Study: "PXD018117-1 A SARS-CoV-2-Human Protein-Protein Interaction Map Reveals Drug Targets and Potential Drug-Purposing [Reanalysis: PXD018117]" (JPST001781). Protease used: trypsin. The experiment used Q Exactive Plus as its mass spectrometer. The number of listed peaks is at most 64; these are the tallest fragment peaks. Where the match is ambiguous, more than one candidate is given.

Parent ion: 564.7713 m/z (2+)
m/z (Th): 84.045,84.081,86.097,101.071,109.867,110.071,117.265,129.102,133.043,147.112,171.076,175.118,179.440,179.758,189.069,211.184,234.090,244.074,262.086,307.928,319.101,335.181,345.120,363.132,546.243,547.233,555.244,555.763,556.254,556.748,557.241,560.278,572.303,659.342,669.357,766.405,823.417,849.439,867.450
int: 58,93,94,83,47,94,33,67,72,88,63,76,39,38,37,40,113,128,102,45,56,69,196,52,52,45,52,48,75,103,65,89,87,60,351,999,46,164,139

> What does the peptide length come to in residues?
Length: 11 residues.

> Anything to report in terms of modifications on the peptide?
Yes. The peptide carries the following: carbamidomethylation on C1.

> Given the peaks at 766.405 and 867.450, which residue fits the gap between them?
Observed 101.045, residue mass 101.048, matched to threonine (T).

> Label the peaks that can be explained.
147.112 -> y1, 572.303 -> y6, 669.357 -> y7, 335.181 -> y7++, 766.405 -> y8, 867.450 -> y9, 262.086 -> b2, 363.132 -> b3, 557.241 -> b5, 129.102 -> y1-H2O, 849.439 -> y9-H2O, 244.074 -> b2-H2O, 345.120 -> b3-H2O, 133.043 -> a1, 234.090 -> a2, 555.763 -> parent-H2O++, 556.254 -> parent-NH3++, 84.081 -> imm. K-NH3

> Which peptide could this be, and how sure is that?
C(cam)TTPPPSSGPK (0.99)

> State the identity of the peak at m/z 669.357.
The peak at m/z 669.357 belongs to y7, i.e. the last 7 residues (PPSSGPK), charge 1+.

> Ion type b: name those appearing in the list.
b2, b3 and b5.

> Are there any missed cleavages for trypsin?
No missed cleavages.